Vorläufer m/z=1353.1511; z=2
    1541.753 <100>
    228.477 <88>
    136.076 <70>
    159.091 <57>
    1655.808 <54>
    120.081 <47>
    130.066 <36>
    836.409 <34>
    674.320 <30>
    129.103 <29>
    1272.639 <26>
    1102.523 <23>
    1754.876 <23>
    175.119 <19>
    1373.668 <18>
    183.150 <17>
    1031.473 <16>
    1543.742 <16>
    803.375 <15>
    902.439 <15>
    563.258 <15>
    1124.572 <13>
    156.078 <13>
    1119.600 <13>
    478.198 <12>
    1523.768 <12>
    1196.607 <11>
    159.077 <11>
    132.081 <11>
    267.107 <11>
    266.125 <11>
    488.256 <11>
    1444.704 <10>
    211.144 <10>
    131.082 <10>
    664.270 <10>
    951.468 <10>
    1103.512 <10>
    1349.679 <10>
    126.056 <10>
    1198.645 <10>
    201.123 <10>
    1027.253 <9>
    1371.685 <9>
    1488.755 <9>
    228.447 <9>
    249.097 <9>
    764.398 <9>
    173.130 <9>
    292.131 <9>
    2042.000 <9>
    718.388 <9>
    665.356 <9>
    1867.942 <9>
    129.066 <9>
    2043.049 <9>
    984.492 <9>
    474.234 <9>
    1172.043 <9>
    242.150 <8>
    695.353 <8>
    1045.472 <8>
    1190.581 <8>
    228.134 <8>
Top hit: DASGFWSSLVNPATGLAEVEGENAQR
Reliability: 90%
Elemental formula: C116H177N33O42 | Backbone bonds with an ion: 16 of 25 | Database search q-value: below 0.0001 | Organism: Homo sapiens
Matched peaks: 120.08 imm. F | 159.08 a2 | 159.09 imm. W | 173.13 SL-CO internal | 175.12 y1 | 201.12 SL internal | 242.15 GLA internal | 292.13 SGF internal | 474.23 WSSL internal | 478.20 b5 | 488.26 y4 | 664.27 b6 | 674.32 y6 | 803.38 y7 | 902.44 y8 | 1031.47 y9 | 1102.52 y10 | 1272.64 y12 | 1373.67 y13 | 1444.70 y14 | 1523.77 y15-H2O | 1541.75 y15 | 1655.81 y16 | 1754.88 y17 | 1867.94 y18 | 2042.00 y20

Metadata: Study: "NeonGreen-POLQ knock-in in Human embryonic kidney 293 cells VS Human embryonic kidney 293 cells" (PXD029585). Sample organism: Homo sapiens. Cleavage enzyme: trypsin. Note that the data were acquired on Orbitrap Exploris 480 with HCD fragmentation.